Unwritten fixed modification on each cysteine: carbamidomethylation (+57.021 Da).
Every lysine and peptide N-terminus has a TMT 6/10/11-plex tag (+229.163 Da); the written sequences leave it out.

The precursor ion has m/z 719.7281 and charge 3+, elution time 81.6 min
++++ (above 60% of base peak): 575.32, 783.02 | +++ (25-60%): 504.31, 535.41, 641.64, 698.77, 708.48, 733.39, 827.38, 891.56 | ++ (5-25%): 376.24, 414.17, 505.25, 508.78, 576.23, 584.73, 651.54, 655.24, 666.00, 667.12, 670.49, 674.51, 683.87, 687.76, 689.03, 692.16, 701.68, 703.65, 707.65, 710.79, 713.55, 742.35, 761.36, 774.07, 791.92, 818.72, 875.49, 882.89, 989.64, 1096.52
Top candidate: SHIMEIQ[+0.9840]VNGGSVAQK
Probability: 0.85
Lower-ranked matches: none found
Mods: deamidation on Q7
Elemental formula: C87[13C]8H159N23[15N]2O29S
Calculated monoisotopic mass: 2156.1665 Da
Mass error: -1.9 ppm
Intensity explained: 70%
Cleavages seen: 10 of 15
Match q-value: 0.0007
Protein: 60S ribosomal protein L3 (PAPYR_9099, A0ABQ8UBZ4)
Order not shown by the fragments: S1-E5, I6-Q7
Peaks accounted for:
m/z 376.24: y1
m/z 504.31: y2
m/z 575.32: y3
m/z 674.51: y4
m/z 761.36: y5
m/z 875.49: y7
m/z 989.64: y8
m/z 666.00: y11^2
m/z 414.17: b5^2
m/z 535.41: b7^2
m/z 584.73: b8^2
m/z 670.49: b10^2
m/z 698.77: b11^2
m/z 742.35: b12^2
m/z 791.92: b13^2
m/z 891.56: b15^2
m/z 733.39: b12-18^2
m/z 783.02: b13-18^2
m/z 827.38: b5 or b14^2
m/z 882.89: b15-17^2 or b15-18^2
m/z 505.25: y2 iso1
m/z 576.23: y3 iso1

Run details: Sampled organism(s): Paratrimastix pyriformis. Conditions of this sample: material: cells; tmt channels: differential centrifugation subcellular fractions (LOPIT). Peptides were generated by digestion with trypsin. MS/MS on Orbitrap Fusion, fragmentation by CID. Fragments were measured at unit resolution, so match them within 0.5 m/z.